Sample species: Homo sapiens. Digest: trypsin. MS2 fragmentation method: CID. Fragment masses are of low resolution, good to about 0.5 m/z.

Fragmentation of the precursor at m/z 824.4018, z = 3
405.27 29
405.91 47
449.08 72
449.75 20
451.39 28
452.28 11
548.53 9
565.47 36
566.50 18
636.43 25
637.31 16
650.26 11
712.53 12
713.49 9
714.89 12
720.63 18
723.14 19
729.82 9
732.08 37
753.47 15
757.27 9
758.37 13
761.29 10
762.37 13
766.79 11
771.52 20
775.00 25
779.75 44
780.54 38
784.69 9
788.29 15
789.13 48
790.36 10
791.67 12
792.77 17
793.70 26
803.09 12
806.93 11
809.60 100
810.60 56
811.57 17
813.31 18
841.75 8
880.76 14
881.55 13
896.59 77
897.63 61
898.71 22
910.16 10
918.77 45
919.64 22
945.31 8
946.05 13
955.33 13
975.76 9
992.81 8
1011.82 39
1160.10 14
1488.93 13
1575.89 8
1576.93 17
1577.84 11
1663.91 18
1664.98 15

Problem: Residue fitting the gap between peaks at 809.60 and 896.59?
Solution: The gap equals 86.99 and corresponds to serine (S), which has a residue mass of 87.03.

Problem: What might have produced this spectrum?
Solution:
#1 SRDYNPYNYSDSISPFNK(tmtpro)	99%

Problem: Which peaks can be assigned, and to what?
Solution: {"y1": 451.39, "y2": 565.47, "y3": 712.53, "y4": 809.60, "y5": 896.59, "y9++": 650.26, "y11": 1575.89, "y13++": 918.77, "y14++": 975.76, "b5": 636.43, "b12++": 732.08, "b15++": 880.76, "b7++ or y5++": 449.08, "b13++ or y11++": 788.29, "y1 13C": 452.28, "y2 13C": 566.50, "y4 13C": 810.60}

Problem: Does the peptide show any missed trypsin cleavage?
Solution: 1, located after R2.

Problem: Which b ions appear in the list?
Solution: b5, b12 and b15.